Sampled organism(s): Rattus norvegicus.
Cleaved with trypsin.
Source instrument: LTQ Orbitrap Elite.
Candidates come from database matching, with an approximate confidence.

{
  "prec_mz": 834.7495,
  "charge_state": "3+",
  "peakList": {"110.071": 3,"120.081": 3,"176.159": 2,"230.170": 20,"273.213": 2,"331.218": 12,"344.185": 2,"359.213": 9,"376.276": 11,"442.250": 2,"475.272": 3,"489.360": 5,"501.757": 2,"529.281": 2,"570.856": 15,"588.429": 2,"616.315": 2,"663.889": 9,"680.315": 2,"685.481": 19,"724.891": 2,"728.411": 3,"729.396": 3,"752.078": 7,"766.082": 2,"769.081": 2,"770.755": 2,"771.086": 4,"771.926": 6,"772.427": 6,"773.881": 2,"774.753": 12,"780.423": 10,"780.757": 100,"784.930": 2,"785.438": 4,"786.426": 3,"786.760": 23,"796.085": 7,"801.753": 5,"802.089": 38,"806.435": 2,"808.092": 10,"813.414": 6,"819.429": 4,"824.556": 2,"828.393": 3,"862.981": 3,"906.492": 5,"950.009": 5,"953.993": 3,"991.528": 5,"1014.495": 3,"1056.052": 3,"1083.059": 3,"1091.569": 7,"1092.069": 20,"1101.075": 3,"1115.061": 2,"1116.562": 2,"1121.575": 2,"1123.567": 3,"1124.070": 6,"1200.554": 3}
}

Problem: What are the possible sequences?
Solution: (+229.16)-EM(+15.99)SSLS(+79.97)SEGEGQNRPVLK(+229.16), 95%; (+229.16)-EM(+15.99)SSLSS(+79.97)EGEGQNRPVLK(+229.16), 5%

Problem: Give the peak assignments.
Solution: 376.28 -> y1 +K(+229.16); 489.36 -> y2 +L; 588.43 -> y3 +V; 685.48 -> y4 +P; 570.86 -> y8++; 663.89 -> y10++ +GE; 728.41 -> y11++ +E; 771.93 -> y12++ +S; 359.21 -> b1 +(+229.16)-E; 680.32 -> b4 +M(+15.99)SS; 824.56 -> y5-NH3; 806.44 -> y13-H3PO4++; 862.98 -> y14-H3PO4++; 906.49 -> y15-H3PO4++; 950.01 -> y16-H3PO4++; 442.25 -> b2-CH4SO; 529.28 -> b3-CH4SO; 616.32 -> b4-CH4SO; 729.40 -> b5-CH4SO; 331.22 -> a1; 802.09 -> prec-H3PO4+++; 813.41 -> prec-CH4SO+++; 230.17 -> intact tag; 772.43 -> y12++ isotope

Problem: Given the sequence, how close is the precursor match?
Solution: The deviation from the calculated m/z of 834.7486 is +1.1 ppm.

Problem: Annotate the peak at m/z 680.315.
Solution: The m/z 680.315 peak is b4, meaning the first 4 residues (EMSS), charge 1+.

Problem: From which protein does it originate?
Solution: ATP-binding cassette sub-family C member 3 (Abcc3, O88563), residues 900 to 917.

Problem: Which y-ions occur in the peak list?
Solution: y1, y2, y3, y4, y8, y10, y11 and y12.